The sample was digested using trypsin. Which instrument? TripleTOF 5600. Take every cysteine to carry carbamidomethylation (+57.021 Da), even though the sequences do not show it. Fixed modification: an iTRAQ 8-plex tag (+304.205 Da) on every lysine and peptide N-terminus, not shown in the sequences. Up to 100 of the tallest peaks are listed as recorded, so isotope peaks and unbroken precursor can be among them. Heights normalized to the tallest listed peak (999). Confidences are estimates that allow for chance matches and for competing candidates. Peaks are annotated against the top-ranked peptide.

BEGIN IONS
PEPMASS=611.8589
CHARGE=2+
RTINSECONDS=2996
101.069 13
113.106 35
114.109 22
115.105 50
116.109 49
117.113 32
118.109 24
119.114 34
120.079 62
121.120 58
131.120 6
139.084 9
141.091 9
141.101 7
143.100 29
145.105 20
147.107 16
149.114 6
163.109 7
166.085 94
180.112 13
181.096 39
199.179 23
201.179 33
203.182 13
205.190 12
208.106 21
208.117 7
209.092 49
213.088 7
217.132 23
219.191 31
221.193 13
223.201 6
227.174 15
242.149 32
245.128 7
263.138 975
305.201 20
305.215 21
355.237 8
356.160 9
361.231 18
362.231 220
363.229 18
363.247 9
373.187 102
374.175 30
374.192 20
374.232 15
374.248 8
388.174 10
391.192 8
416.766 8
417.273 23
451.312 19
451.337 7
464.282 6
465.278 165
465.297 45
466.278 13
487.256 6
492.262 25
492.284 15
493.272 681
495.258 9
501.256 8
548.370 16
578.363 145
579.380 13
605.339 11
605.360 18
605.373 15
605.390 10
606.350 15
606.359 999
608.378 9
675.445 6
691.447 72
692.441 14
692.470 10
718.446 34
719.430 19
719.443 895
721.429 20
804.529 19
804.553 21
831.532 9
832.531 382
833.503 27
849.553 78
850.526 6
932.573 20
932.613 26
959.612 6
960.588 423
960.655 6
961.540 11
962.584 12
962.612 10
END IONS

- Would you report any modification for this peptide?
  None to report.

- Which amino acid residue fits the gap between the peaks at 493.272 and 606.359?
  A difference of 113.087 is observed; it matches leucine or isoleucine (L/I), residue mass 113.084.

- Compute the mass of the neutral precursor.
  1221.703 Da [(m/z − 1.00728) × 2].

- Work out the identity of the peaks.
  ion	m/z
y1 +F	166.085
y2 +P	263.138
y3 +Q	391.192
b1 +G	362.231
b2 +M	493.272
b3 +I	606.359
b4 +L	719.443
b5 +I	832.531
b6 +Q	960.588
y2-18	245.128
y3-18	373.187
y3-17	374.175
y4-17	487.256
a2	465.278
a3	578.363
a4	691.447
a5	804.529
int. IL-28	199.179
int. IL	227.174
int. IQ	242.149
reporter	113.106
reporter	114.109
reporter	115.105
reporter	116.109
reporter	117.113
reporter	118.109
reporter	119.114
reporter	121.120
y3-18 isotope	374.192
a2 isotope	466.278

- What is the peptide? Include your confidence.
  #1 GMILIQPF - 99%

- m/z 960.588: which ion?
  The ion at m/z 960.588 is b6, corresponding to the first 6 residues (GMILIQ), charge 1+.

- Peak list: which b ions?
  b1, b2, b3, b4, b5 and b6.